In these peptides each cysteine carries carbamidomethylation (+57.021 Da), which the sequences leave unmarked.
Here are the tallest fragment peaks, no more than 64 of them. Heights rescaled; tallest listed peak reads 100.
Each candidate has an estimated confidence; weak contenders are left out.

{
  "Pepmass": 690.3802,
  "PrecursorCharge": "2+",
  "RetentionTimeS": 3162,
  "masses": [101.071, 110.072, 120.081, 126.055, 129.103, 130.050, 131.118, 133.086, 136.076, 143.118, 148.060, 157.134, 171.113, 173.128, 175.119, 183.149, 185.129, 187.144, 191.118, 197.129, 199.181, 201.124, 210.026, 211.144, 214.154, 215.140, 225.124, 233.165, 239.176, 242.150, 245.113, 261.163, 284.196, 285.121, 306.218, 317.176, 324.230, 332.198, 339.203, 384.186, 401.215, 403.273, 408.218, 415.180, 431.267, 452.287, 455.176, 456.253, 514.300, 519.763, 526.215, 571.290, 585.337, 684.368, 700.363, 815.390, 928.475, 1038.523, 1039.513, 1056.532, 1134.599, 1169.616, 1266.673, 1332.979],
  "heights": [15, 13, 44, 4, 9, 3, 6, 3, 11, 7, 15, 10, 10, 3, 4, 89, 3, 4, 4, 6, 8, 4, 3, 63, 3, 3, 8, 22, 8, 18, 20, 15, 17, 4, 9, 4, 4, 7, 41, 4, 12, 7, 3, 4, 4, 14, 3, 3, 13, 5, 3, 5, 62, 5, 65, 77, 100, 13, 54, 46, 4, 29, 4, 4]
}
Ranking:
1) LPLQLDDAIRPE (confidence 0.99)
Calculated monoisotopic mass: 1378.7456 Da | Error: +0.2 ppm | Backbone bonds with an ion: 11 of 11 | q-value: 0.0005 | Protein match: Aspartate--tRNA ligase, cytoplasmic (Dars1, Q922B2) | Position in protein: 152-163 | Measured neutral mass: 1378.746 Da | Specificity: one end was not made by the enzyme | Order not shown by the fragments: none
Peak annotations: {"101.071": "immonium Q", "130.050": "y_1-H2O", "148.060": "y_1", "157.134": "internal AI-CO", "183.149": "a_2", "185.129": "internal AI", "211.144": "b_2", "214.154": "internal LQ-CO", "242.150": "internal LQ", "245.113": "y_2", "306.218": "b_3-H2O", "324.230": "b_3", "339.203": "internal PLQ", "384.186": "y_3-NH3", "401.215": "y_3", "415.180": "internal LDDA", "452.287": "b_4", "514.300": "y_4", "519.763": "y_9-H2O++", "585.337": "y_5", "700.363": "y_6", "815.390": "y_7", "928.475": "y_8", "1038.523": "y_9-H2O", "1039.513": "y_9-NH3", "1056.532": "y_9", "1169.616": "y_10", "1266.673": "y_11"}

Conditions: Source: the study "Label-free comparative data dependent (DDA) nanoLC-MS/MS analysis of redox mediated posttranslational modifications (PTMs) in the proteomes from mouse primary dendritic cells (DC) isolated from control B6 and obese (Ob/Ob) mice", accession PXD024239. Sample species: Mus musculus. Digestion was done with trypsin. The instrument used was Q Exactive HF.